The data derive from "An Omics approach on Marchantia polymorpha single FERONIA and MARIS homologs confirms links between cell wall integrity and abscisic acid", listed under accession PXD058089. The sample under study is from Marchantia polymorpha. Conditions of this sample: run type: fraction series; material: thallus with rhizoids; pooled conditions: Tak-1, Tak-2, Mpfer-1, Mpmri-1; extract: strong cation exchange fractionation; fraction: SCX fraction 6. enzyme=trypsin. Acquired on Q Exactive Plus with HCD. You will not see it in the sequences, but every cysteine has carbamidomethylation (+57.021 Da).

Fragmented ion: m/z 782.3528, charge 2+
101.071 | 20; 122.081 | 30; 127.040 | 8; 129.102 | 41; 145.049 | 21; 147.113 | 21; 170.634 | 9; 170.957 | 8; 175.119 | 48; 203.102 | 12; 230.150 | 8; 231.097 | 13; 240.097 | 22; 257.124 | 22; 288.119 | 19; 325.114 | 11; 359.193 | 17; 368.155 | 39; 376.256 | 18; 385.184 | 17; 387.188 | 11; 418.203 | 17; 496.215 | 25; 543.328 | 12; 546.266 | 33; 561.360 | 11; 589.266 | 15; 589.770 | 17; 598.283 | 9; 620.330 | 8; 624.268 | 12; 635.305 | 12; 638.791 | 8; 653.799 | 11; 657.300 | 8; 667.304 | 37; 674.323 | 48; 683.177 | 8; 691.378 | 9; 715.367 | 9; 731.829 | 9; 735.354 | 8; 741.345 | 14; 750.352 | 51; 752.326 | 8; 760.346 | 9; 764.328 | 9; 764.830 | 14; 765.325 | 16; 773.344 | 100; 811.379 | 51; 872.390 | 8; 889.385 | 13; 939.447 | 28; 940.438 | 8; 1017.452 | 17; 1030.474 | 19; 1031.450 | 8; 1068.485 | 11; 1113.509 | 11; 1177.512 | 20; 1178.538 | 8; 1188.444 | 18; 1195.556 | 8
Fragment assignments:
  147.11 y1
  376.26 y3
  620.33 y5
  735.35 y6
  1030.47 y9
  1177.51 y10
  589.27 y10 2+
  638.79 y11 2+
  667.30 y12 2+
  731.83 y13 2+
  231.10 b2
  288.12 b3
  387.19 b4
  1188.44 b11
  129.10 y1-H2O
  635.31 y12-CH4SO 2+
  203.10 a2
  359.19 a4
  750.35 p-CH4SO 2+
  773.34 p-H2O 2+
  589.77 y10 2+ M+1
Top hit: TEGVM(+15.99)GTHDEDTKK
Estimated confidence: near certain, 99%
PTMs: oxidation on M5; Molecular formula: C62H102N18O27S; Precursor error: +1.8 ppm; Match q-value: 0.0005; Protein match: Phospholipase D (AXG93_492s1150, A0A176W3I9); Residues: 366-379; Taxon: Marchantia polymorpha; Precursor neutral mass: 1562.691 Da; Stretches of unproven order: G6-H8, E10-D11, T12-K13